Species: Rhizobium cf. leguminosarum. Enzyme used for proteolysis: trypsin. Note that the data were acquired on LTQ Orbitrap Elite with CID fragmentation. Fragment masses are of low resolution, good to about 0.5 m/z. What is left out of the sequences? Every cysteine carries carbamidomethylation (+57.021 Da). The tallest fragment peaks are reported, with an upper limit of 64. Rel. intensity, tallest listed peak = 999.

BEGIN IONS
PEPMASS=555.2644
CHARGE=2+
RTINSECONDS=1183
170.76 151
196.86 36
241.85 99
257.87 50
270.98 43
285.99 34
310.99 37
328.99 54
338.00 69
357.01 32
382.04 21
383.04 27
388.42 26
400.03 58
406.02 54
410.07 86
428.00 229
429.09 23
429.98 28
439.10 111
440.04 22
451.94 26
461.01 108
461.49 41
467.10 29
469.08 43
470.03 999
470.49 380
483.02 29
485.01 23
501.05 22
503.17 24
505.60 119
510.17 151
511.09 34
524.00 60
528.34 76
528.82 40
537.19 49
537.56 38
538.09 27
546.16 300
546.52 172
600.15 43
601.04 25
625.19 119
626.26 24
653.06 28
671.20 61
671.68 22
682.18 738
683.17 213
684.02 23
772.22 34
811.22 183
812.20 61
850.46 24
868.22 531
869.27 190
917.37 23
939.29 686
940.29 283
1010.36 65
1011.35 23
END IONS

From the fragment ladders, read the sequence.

From precursor m/z 555.2644 and charge 2+, the neutral mass comes to 1108.514 Da.

y series, C-terminal residue first, counted from water plus a proton (19.018):
y2 338.00: +318.98 = a gap that could be R + Y
y3 439.10: +101.10 = T
y4 510.17: +71.07 = A
y5 625.19: +115.02 = D
y6 682.18: +56.99 = G
y7 811.22: +129.04 = E
y8 868.22: +57.00 = G
y9 939.29: +71.07 = A
y10 1010.36: +71.07 = A
MH+ - last y ion: 99.16 = V

b series, read from the N-terminus, beginning at a proton (1.007):
b? 241.85: +240.84 = a gap that could be K/Q + L/I
b? 428.00: +186.15 = a gap that could be W, or A + D, or E + G, or S + V
b? 485.01: +57.01 = G
b? 600.15: +115.14 = D
b? 671.20: +71.05 = A
b? 772.22: +101.02 = T
From: last b ion; to: whole peptide (MH+ - H2O); difference: 319.29 = a gap that could be R + Y

From these steps alone: VAAGEGDAT(318.98 Da).

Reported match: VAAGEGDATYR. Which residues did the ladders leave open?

Gap 318.98 -> YR (319.164)
The peptide's calculated mass is 1108.515 Da.

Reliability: 99%
Fragment assignments:
* 338.00 = y2
* 439.10 = y3
* 510.17 = y4
* 625.19 = y5
* 682.18 = y6
* 811.22 = y7
* 406.02 = y7^2
* 868.22 = y8
* 939.29 = y9
* 470.03 = y9^2
* 1010.36 = y10
* 505.60 = y10^2
* 241.85 = b3
* 428.00 = b5
* 485.01 = b6
* 600.15 = b7
* 671.20 = b8
* 772.22 = b9
* 461.01 = y9-H2O^2
* 410.07 = b5-H2O
* 467.10 = b6-H2O
* 917.37 = b10-H2O
* 270.98 = a4
* 546.16 = precursor-H2O^2
* 429.09 = b5 M+1
* 440.04 = y3 M+1
* 511.09 = y4 M+1
* 626.26 = y5 M+1
* 683.17 = y6 M+1
* 812.20 = y7 M+1
* 869.27 = y8 M+1
* 940.29 = y9 M+1
* 1011.35 = y10 M+1